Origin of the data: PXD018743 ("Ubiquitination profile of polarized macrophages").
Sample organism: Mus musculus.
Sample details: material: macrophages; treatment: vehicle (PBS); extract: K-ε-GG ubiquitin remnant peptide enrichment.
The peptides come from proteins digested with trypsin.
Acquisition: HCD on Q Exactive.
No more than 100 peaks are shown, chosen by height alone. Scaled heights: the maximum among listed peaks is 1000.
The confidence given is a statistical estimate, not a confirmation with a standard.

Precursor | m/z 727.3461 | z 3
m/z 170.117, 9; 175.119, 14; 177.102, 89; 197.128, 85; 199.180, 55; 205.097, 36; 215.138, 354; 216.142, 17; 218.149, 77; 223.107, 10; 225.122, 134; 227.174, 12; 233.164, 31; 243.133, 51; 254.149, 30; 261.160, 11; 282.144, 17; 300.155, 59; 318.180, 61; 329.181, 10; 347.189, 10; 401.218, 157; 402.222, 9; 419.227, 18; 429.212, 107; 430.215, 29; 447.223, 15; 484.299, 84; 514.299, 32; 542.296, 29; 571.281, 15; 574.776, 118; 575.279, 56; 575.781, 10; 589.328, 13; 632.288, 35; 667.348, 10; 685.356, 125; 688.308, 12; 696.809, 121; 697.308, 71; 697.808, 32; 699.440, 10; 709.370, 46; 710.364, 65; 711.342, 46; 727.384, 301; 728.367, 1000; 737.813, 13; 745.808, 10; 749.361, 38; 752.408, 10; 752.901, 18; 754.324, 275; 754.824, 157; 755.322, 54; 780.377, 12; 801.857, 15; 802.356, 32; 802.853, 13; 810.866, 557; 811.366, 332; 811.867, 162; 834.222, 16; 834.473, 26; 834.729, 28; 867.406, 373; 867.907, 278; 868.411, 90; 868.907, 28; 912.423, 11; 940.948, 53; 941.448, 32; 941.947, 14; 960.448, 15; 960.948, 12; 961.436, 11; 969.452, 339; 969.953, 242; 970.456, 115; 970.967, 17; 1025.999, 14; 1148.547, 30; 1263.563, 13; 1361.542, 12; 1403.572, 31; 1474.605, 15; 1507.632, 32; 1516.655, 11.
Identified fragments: 218.149: y2 +AK | 347.189: y3 +E | 589.328: y4 +K[GG] | 749.361: y5 +C[Carbamidomethyl] | 1148.547: y8 +QRD | 574.776: y8²⁺ | 1263.563: y9 +D | 632.288: y9²⁺ | 696.809: y10²⁺ +E | 1507.632: y11 +D | 754.324: y11²⁺ | 810.866: y12²⁺ +I | 867.406: y13²⁺ +I | 940.948: y14²⁺ +F | 969.452: y15²⁺ +G | 1025.999: y16²⁺ +L | 243.133: b2 +EL | 300.155: b3 +G | 447.223: b4 +F | 329.181: y3-H2O | 745.808: y11-NH3²⁺ | 801.857: y12-H2O²⁺ | 802.356: y12-NH3²⁺ | 960.448: y15-H2O²⁺ | 225.122: b2-H2O | 282.144: b3-H2O | 429.212: b4-H2O | 542.296: b5-H2O | 215.138: a2 | 419.227: a4 | 177.102: int GF-CO | 199.180: int II-CO | 205.097: int GF | 227.174: int II | 233.164: int FI-CO | 261.160: int FI | 318.180: int LGF | 216.142: a2+i | 430.215: b4-H2O+i | 575.279: y8²⁺+i | 575.781: y8²⁺+2i | 697.308: y10²⁺+i | 697.808: y10²⁺+2i | 754.824: y11²⁺+i | 755.322: y11²⁺+2i | 802.853: y12-NH3²⁺+i | 811.366: y12²⁺+i | 811.867: y12²⁺+2i | 867.907: y13²⁺+i | 868.411: y13²⁺+2i | 868.907: y13²⁺+3i | 941.448: y14²⁺+i | 941.947: y14²⁺+2i | 960.948: y15-H2O²⁺+i | 969.953: y15²⁺+i | 970.456: y15²⁺+2i
First choice: ELGFIIDEDQRDC[Carbamidomethyl]K[GG]EAK
Confidence: very high, 98%
Formula: C91H146N26O34S | Intensity explained: 69% | Protein: Interferon-induced very large GTPase 1 (Gvin1, Q80SU7) | Location: 1239-1255 | Organism: Mus musculus